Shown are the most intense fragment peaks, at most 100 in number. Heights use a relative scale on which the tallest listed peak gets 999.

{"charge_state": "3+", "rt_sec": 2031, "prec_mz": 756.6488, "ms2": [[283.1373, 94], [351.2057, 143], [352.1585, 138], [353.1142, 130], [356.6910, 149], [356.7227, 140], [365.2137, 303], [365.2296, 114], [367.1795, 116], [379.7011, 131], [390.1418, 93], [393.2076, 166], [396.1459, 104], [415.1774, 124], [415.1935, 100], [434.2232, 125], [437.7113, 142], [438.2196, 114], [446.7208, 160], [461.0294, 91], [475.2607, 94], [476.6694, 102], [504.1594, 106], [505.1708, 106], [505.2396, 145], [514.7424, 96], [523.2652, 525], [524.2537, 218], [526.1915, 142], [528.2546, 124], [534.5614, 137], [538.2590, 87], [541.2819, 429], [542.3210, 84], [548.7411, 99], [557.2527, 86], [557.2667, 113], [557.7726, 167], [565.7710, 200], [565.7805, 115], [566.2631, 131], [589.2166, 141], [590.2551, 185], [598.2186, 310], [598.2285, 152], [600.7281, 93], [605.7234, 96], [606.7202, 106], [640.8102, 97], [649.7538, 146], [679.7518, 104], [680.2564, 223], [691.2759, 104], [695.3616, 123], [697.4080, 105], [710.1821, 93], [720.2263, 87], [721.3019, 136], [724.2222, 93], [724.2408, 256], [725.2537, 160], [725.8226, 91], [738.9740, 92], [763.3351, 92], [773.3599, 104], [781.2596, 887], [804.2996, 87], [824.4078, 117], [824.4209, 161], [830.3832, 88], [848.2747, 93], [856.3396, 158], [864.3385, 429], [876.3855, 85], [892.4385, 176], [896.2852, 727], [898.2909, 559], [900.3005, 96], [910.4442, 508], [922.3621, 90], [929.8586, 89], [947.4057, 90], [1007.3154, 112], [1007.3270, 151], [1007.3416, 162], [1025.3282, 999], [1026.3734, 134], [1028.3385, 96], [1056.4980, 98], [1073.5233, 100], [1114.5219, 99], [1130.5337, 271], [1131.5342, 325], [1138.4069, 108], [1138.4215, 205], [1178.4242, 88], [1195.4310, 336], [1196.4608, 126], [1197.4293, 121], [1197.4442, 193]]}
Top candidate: QPAIMPGQSYGLEDGSC[Carbamidomethyl]SY[Phospho]K (0.99)
Modifications: carbamidomethylation on C17 and phosphorylation on Y19
Chemical formula: C93H143N24O36PS2
Mass error: -1.3 ppm
Intensity explained: 46%
Protein match: Heterogeneous nuclear ribonucleoprotein L (HNRNPL, P14866)
Residues: 456-475
Organism: Homo sapiens
Assigned peaks:
ion	m/z
y2	390.1418
b4-NH3	393.2076
y8-H2O++	504.1594
b5-H2O	523.2652
b5-NH3	524.2537
b5	541.2819
y10-H2O++	589.2166
internal PGQSYG	590.2551
y10++	598.2186
y11++	679.7518
b7	695.3616
y5	724.2408
y6	781.2596
y15++	864.3385
b9-H2O	892.4385
y7	896.2852
b9	910.4442
y16++	929.8586
y8-H2O	1007.3154
y8	1025.3282
b10-NH3	1056.4980
b10	1073.5233
b11	1130.5337
b11 iso1	1131.5342
y9	1138.4069
y10-NH3	1178.4242
y10	1195.4310

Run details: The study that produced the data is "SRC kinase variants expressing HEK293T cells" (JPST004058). Organism of origin: Homo sapiens. Sample details: strain: HEK293T; material: cell lysate; extract: TiO2 phosphopeptide enrichment. Protease: trypsin.